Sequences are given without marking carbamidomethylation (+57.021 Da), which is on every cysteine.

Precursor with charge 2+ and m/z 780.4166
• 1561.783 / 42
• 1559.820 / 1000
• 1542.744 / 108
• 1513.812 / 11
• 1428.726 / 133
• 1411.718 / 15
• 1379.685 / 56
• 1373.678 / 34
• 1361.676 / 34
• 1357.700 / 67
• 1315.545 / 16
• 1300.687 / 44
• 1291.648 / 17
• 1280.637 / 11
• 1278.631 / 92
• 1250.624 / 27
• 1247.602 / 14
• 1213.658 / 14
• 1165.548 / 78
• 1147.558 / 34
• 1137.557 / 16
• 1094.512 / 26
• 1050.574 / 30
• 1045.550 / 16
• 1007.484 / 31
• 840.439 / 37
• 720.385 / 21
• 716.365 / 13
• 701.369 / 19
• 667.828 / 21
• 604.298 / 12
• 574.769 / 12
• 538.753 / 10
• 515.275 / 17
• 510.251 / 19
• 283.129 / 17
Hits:
* KEEKPVEPIYSGAL - 99%
Molecular formula: C71H114N16O23
Mass error: -3.6 ppm
Explained intensity: 63%
Backbone bonds with an ion: 6 of 13
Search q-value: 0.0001
Protein match: PH domain-containing protein (PDIGIT_LOCUS1095, A0A9W4U303)
Residues: 69-82
Neutral mass: 1558.819 Da
Termini: one end was not made by the enzyme
Order taken from the database: E2-K4, P5-E7, P8-I9, Y10-G12
Ion assignments: y5 at 510.25, b4 at 515.28, y13(2+) at 716.37, y7 at 720.39, b7 at 840.44, y10 at 1045.55, b9 at 1050.57, b12 at 1357.70, b13-NH3 at 1411.72, b13 at 1428.73, prec at 1559.82

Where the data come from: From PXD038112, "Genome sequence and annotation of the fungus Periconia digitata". The sample was taken from Periconia digitata. Experimental condition: strain: Y3 (CNCM I-4278); material: mycelium. Digestion: trypsin. The mass spectrometer was timsTOF Pro.